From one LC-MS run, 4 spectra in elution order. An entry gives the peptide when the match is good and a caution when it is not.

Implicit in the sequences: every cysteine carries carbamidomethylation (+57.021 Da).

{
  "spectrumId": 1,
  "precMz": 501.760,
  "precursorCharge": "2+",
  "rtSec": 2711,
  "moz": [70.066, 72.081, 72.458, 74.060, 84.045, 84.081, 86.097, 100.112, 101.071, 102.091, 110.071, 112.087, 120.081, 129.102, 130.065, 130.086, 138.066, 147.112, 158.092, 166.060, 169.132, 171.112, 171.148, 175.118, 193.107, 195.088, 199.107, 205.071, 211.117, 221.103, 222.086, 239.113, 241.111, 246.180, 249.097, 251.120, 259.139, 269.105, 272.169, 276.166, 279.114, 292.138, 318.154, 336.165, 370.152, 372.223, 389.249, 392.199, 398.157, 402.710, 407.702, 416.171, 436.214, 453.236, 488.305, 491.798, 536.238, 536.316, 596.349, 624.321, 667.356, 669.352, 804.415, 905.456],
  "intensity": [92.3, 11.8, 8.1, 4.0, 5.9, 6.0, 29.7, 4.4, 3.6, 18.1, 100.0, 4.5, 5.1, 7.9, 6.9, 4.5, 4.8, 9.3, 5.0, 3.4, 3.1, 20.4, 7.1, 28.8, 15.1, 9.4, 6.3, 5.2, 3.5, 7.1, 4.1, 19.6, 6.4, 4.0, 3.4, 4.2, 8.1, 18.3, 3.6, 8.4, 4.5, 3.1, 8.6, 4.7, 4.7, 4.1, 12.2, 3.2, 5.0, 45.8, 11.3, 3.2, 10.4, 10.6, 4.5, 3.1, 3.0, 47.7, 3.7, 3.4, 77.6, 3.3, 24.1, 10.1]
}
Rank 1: unidentified

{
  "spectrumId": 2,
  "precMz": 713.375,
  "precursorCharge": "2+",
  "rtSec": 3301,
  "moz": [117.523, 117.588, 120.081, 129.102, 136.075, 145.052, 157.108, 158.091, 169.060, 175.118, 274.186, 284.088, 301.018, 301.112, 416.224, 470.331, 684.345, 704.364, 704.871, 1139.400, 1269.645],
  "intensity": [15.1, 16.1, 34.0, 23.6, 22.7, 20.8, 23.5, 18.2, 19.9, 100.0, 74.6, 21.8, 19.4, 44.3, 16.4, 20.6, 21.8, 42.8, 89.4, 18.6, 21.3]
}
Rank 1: unknown

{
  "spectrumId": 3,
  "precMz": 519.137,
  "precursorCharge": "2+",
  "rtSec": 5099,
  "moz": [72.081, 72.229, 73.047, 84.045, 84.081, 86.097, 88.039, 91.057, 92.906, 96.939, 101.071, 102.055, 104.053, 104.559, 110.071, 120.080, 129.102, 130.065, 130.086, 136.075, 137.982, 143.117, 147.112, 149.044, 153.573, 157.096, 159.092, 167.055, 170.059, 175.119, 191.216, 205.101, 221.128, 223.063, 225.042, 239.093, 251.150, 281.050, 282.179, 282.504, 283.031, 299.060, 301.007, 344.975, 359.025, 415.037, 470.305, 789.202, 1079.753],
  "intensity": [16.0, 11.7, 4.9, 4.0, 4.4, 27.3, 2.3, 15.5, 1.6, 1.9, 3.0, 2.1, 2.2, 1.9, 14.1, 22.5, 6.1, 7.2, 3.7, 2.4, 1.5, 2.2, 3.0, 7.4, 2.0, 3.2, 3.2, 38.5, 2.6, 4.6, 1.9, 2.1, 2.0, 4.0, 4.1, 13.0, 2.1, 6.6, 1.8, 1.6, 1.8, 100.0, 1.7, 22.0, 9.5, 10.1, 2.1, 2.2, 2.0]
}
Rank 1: unidentified

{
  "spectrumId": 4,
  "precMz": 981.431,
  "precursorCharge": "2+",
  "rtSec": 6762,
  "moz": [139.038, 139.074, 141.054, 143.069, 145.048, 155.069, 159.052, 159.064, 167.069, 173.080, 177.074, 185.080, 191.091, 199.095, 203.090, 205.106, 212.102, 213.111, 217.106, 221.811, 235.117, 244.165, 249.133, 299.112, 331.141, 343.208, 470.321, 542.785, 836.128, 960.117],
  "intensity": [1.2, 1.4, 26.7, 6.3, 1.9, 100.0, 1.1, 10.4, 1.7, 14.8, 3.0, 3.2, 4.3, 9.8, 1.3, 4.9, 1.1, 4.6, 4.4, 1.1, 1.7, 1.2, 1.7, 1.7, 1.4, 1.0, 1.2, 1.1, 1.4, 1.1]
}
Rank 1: none found

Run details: The sample was obtained from Nitrospira moscoviensis. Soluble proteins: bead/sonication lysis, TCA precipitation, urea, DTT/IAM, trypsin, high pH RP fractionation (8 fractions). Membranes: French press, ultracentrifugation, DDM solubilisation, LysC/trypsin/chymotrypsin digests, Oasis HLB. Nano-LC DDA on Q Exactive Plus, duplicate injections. Sample conditions: run type: fraction series; strain: M-1; genome: NZ_CP011801.1; material: cells; medium: NOB mineral salts medium with nitrite; setting: membrane bioreactor, steady state; extract: soluble protein fraction, high pH reversed-phase fractionated; fraction: high pH fraction 8. Enzymatic digestion was performed using trypsin.